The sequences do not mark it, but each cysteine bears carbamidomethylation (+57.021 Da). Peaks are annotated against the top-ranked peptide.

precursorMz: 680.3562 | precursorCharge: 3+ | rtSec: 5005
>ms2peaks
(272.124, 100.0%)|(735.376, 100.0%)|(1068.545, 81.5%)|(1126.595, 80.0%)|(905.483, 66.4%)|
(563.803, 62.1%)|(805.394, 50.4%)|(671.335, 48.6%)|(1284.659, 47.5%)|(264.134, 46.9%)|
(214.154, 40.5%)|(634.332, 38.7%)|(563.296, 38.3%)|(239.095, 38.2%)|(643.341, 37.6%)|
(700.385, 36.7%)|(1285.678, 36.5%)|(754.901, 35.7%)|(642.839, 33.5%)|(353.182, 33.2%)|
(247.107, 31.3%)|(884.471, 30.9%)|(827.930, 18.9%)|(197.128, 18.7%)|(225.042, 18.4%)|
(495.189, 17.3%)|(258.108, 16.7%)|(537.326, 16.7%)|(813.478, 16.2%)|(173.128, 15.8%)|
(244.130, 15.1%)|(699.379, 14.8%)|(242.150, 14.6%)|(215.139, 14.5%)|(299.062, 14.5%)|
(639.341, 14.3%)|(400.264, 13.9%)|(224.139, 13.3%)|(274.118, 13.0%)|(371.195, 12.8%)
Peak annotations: [(214.154, "internal QI-CO"), (242.150, "internal QI"), (244.130, "a3"), (258.108, "internal EQ"), (272.124, "b3"), (353.182, "internal IEQ-H2O"), (371.195, "internal IEQ"), (400.264, "y3"), (537.326, "y4"), (563.803, "y9^2"), (634.332, "y11-NH3^2"), (642.839, "y11^2"), (643.341, "y11^2 M+1"), (699.379, "y12^2"), (700.385, "y5"), (754.901, "y13-NH3^2"), (813.478, "y6"), (827.930, "y14^2"), (884.471, "y15^2"), (1126.595, "y9"), (1284.659, "y11")]
Possible peptides:
- DGVIEQIGTPSEIYHRPK: very high, 99%
Chemical formula: C90H143N25O29
Precursor mass error: -0.8 ppm
Bond coverage: 9 of 17
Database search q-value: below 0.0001
Protein match: Histidinol phosphatase (B9G79_12615, A0A1Z3NA45)
Organism: Bdellovibrio bacteriovorus
Measured neutral mass: 2038.047 Da
Residues whose order the peaks leave open: D1-V3, E5-Q6, G8-T9, P10-E12, R16-K18

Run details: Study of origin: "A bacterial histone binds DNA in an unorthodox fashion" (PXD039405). Conditions of this sample: organism: Bdellovibrio bacteriovorus; material: cells; extract: whole cell extract; method: Q Exactive, HCD, 120 min gradient. Protein digestion was performed with trypsin. Fragmented using HCD.